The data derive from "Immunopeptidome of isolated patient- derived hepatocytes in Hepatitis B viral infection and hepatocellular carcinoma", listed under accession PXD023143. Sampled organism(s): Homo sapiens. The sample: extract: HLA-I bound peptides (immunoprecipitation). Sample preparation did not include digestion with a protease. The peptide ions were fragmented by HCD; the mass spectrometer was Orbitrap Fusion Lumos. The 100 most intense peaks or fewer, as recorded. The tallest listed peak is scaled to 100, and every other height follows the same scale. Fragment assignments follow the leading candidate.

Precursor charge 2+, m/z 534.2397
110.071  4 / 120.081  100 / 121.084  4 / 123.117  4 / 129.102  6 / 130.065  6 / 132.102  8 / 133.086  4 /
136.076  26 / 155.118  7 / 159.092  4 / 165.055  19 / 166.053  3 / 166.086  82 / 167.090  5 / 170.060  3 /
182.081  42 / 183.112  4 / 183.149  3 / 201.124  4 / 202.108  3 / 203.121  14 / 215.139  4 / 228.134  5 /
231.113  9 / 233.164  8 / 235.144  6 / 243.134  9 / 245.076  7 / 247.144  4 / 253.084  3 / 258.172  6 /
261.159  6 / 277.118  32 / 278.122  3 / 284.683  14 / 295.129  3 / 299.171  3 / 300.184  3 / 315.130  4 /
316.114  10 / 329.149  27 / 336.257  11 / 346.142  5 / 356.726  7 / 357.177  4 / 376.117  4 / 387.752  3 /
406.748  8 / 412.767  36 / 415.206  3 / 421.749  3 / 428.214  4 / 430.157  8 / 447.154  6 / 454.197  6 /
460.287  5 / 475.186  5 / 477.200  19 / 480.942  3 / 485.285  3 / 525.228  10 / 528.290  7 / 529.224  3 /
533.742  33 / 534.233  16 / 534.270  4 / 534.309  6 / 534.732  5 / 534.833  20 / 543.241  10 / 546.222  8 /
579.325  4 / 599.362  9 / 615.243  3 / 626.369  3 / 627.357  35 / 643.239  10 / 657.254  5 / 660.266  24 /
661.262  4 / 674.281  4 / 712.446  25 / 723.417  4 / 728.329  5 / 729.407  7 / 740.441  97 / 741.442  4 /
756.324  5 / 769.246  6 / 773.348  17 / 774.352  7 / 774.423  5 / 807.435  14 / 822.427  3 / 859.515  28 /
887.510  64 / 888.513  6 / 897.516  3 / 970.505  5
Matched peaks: 166.09 is y1+ +F, 295.13 is y2+ +E, 231.11 is b2+ +VM, 346.14 is b3+ +D, 475.19 is b4+ +E, 546.22 is b5+ +A, 660.27 is b6+ +N, 773.35 is b7+ +L, 277.12 is y2-H2O+, 643.24 is b6-NH3+, 756.32 is b7-NH3+, 203.12 is a2+, 525.23 is precursor-H2O++, 299.17 is int ANL, 315.13 is int EAN, 316.11 is int DEA, 357.18 is int NLE, 376.12 is int MDE, 428.21 is int EANL, 430.16 is int DEAN, 447.15 is int MDEA, 120.08 is imm(F), 121.08 is imm(F) isotope, 167.09 is y1+ isotope, 278.12 is y2-H2O+ isotope, 774.35 is b7+ isotope
Possible identities:
* VMDEANLEF	almost certain
Mods: none
Precursor error: +0.7 ppm
Explained intensity: 32%